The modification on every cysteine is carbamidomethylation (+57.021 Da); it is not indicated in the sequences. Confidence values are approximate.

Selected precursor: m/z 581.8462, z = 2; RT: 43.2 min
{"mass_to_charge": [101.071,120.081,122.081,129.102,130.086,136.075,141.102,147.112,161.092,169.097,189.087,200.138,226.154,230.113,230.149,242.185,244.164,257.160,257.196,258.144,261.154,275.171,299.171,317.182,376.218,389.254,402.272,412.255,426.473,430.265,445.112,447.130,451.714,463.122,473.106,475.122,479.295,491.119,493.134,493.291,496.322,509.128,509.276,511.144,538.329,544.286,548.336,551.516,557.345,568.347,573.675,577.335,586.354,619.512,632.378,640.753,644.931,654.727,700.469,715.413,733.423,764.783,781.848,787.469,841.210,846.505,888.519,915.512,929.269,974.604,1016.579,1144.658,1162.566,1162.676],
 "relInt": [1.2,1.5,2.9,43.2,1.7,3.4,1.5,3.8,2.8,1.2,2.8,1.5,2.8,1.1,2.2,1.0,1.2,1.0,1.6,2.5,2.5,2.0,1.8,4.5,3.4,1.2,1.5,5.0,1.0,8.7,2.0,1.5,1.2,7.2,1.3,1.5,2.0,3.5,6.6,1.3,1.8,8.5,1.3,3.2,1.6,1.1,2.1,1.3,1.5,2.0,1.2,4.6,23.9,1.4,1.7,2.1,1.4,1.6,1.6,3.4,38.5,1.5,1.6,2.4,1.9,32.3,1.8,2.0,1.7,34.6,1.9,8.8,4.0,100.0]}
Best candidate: STKIFPLTQK [99%]
Explained intensity: 78%; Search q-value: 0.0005; Organism: Homo sapiens; Measured neutral mass: 1161.678 Da
Explained peaks: y1 (147.112), y2 (275.171), y3 (376.218), y5 (586.354), y6 (733.423), y7 (846.505), y8 (974.604), y9(2+) (538.329), b2 (189.087), b3 (317.182), b4 (430.265), b5 (577.335), b7 (787.469), b8 (888.519), b9 (1016.579), y1-18 (129.102), y1-17 (130.086), y2-18 (257.160), y2-17 (258.144), y5-18 (568.347), y6-18 (715.413), y8-17(2+) (479.295), b3-18 (299.171), b4-18 (412.255), a2 (161.092), a4 (402.272), parent (1162.676), internal-TQ (230.113), internal-TK (230.149), internal-KI (242.185), internal-KIF (389.254), immonium Q (101.071), immonium F (120.081)

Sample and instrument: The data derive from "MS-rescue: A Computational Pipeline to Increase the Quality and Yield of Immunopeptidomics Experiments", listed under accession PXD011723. Material from Homo sapiens was analysed. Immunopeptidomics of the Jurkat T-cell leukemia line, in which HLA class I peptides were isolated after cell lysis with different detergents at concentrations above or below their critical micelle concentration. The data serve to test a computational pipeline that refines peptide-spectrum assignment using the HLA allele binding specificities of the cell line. Detergent lysis, W6/32 anti-HLA class I immunoprecipitation, acid elution, reversed-phase prefractionation pooled into two fractions (odd/even), nano-UPLC-MS/MS on Orbitrap Fusion Lumos, unspecific cleavage, label-free. Conditions of this sample: strain: Jurkat; material: cells; health: T-cell acute lymphoblastic leukemia; treatment: lysis with sodium deoxycholate; dose: 0.25% (w/v); extract: HLA class I immunoprecipitation (W6/32); fraction: pooled odd fractions. Sample preparation did not include digestion with a protease. The peptides were measured on Orbitrap Fusion Lumos.